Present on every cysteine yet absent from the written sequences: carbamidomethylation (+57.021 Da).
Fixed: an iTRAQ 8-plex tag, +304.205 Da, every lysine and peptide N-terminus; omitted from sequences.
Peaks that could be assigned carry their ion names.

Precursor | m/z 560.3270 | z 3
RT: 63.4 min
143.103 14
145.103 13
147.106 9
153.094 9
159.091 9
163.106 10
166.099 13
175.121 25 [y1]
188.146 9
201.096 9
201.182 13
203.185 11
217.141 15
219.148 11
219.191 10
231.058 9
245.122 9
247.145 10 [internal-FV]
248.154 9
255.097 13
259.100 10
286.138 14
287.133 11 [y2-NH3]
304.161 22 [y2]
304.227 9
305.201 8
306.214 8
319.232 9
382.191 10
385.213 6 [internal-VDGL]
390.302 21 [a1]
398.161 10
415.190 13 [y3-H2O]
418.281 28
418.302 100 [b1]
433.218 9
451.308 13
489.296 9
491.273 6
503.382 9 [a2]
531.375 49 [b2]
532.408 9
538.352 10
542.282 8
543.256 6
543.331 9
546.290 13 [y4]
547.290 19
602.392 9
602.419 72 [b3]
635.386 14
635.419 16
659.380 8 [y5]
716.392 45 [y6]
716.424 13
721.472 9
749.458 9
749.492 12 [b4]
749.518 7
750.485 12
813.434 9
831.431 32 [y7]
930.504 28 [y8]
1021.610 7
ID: LIAFVDGLIEER (prob. 99%)
Mods: only the fixed ones
Calculated mass: 1677.9608 Da
Intensity explained: 49%
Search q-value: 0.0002

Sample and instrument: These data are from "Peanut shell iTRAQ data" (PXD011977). The origin of the sample is Arachis hypogaea. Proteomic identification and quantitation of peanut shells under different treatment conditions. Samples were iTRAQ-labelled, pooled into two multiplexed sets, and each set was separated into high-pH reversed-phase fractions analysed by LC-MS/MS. The sample: run type: fraction series; material: shell; extract: high-pH reversed-phase peptide fraction; itraq channels: mixed treatment conditions. Proteolysis was carried out with trypsin. Spectrometer: TripleTOF 5600.